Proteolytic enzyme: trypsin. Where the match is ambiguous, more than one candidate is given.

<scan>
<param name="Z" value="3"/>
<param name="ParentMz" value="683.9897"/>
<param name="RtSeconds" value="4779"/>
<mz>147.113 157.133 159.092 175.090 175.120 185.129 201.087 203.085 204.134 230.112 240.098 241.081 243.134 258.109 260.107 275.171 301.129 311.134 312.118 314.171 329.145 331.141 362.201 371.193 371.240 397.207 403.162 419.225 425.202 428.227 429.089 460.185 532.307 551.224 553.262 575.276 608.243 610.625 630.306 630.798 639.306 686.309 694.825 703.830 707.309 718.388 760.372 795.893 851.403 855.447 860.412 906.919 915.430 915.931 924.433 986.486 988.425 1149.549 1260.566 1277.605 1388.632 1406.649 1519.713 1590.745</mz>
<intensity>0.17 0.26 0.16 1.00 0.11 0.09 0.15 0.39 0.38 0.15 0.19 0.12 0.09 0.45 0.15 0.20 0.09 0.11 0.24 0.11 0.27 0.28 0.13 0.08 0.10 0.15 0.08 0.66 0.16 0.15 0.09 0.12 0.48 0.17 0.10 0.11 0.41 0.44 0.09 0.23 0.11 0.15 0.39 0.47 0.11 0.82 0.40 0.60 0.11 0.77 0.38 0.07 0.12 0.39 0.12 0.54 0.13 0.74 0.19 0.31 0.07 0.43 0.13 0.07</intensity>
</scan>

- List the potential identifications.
  AMQEAIEQYMHWLGSAGK
Certainty: 99%

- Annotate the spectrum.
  {"y1": 147.113, "internal AI-CO": 157.133, "W immonium": 159.092, "a2": 175.090, "internal AI": 185.129, "internal EA": 201.087, "b2": 203.085, "y2": 204.134, "internal QE-CO": 230.112, "internal QE-H2O": 240.098, "internal IE": 243.134, "internal QE": 258.109, "internal MQ": 260.107, "y3": 275.171, "internal QEA-H2O": 311.134, "internal EAI": 314.171, "internal QEA": 329.145, "b3": 331.141, "y4": 362.201, "internal IEQ": 371.193, "y5": 419.225, "y8++": 428.227, "b4": 460.185, "y6": 532.307, "y10++": 575.276, "y11-H2O++": 630.306, "y11-NH3++": 630.798, "y11++": 639.306, "y12-H2O++": 694.825, "y12++": 703.830, "y7": 718.388, "y13++": 760.372, "y14++": 795.893, "y15-H2O++": 851.403, "y8": 855.447, "y15++": 860.412, "y16-H2O++": 915.430, "y16-NH3++": 915.931, "y16++": 924.433, "y9": 986.486, "y10": 1149.549, "y11-NH3": 1260.566, "y11": 1277.605, "y12-H2O": 1388.632, "y12": 1406.649}

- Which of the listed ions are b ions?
  b2, b3 and b4.